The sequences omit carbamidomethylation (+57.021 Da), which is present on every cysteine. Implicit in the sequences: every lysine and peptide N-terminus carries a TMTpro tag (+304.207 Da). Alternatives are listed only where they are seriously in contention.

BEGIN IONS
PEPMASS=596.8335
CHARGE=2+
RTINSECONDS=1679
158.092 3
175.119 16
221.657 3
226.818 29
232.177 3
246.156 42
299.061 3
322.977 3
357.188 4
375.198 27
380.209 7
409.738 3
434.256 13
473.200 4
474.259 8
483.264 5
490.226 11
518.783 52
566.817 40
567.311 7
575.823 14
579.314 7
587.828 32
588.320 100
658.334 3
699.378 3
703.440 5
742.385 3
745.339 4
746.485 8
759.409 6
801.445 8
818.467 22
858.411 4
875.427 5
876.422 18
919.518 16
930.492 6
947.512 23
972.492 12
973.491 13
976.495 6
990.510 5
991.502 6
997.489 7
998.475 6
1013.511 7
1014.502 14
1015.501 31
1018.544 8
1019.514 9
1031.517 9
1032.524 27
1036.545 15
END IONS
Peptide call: ELRDEAR
Est. probability: 98%
Modified residues: only the fixed ones | Formula: C43[13C]7H86N14[15N]2O17 | Share of listed intensity explained: 49% | Cleavages seen: 5 of 6 | Measured neutral mass: 1191.652 Da
Fragment assignments:
ion	m/z
y1-NH3	158.092
y1	175.119
y2	246.156
y3-H2O	357.188
y3	375.198
y6^2	380.209
b4^2	409.738
b1	434.256
y4-NH3	473.200
b5^2	474.259
y4	490.226
parent-H2O^2	587.828
parent-NH3^2	588.320
b3	703.440
y6-NH3	742.385
y6	759.409
b4-NH3	801.445
b4	818.467
a5	919.518
b5-NH3	930.492
b5	947.512
b6	1018.544

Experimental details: The digesting enzyme was trypsin. What were the spectra measured on? Orbitrap Fusion Lumos.